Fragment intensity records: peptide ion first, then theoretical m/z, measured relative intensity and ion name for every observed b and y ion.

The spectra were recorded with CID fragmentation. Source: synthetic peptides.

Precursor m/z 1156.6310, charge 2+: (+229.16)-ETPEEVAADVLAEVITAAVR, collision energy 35
345.224	2	y3
359.213	17	b1
416.262	9	y4
460.260	38	b2
517.309	13	y5
571.351	5	y11^2
630.393	9	y6
686.356	20	b4
699.901	5	y14^2
729.462	31	y7
749.435	5	y15^2
813.957	26	y16^2
815.398	100	b5
858.504	24	y8
878.478	9	y17^2
914.467	41	b6
927.004	30	y18^2
929.541	26	y9
977.528	8	y19^2
985.504	38	b7
1042.625	36	y10
1056.541	43	b8
1141.694	83	y11
1171.568	57	b9
1256.721	25	y12
1270.636	16	b10
1327.758	42	y13
1383.720	37	b11
1398.795	82	y14
1454.758	16	b12
1497.864	48	y15
1583.800	21	b13
1626.906	22	y16
1682.869	7	b14
1795.953	10	b15
1853.001	94	y18
1897.000	2	b16
1954.049	21	y19

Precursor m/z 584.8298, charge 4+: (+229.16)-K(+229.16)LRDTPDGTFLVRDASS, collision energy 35
193.082	2	y2
324.552	16	b4^3
358.234	2	b5^3
374.203	4	y7^2
390.585	1	b6^3
428.810	96	b3^2
447.738	12	y8^2
481.617	34	b9^3
486.324	8	b4^2
498.261	2	y9^2
526.772	2	y10^2
530.640	35	b10^3
535.247	19	y5
536.848	25	b5^2
546.269	3	y15^3
568.335	32	b11^3
601.357	7	b12^3
632.812	2	y12^2
634.315	52	y6
642.887	25	b7^2
653.391	13	b13^3
671.398	15	b8^2
683.336	2	y13^2
691.733	9	b14^3
700.512	7	b2
715.412	90	b15^3
721.922	58	b9^2
744.423	100	b16^3
747.400	38	y7
795.456	55	b10^2
851.998	15	b11^2
894.468	12	y8
901.532	1	b12^2
971.640	1	b4
995.516	1	y9
1052.537	10	y10
1365.664	1	y13

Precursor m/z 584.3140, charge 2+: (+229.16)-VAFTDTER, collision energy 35
175.119	12	y1
304.162	1	y2
329.239	22	b1
400.276	9	b2
405.209	75	y3
520.236	2	y4
547.344	11	b3
621.284	4	y5
648.392	8	b4
763.419	100	b5
768.352	8	y6
839.389	27	y7
864.466	8	b6
993.509	21	b7

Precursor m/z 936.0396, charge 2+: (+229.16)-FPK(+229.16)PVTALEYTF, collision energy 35
377.239	9	b1
564.863	8	b6^2
600.381	19	b7^2
656.923	27	b8^2
721.445	100	b9^2
802.976	76	b10^2
831.549	26	b3
844.409	15	y7
853.500	56	b11^2
1027.670	5	b5
1040.530	2	y9
1128.718	2	b6
1199.755	3	b7
1312.839	4	b8
1441.882	5	b9
1494.841	11	y11
1604.945	1	b10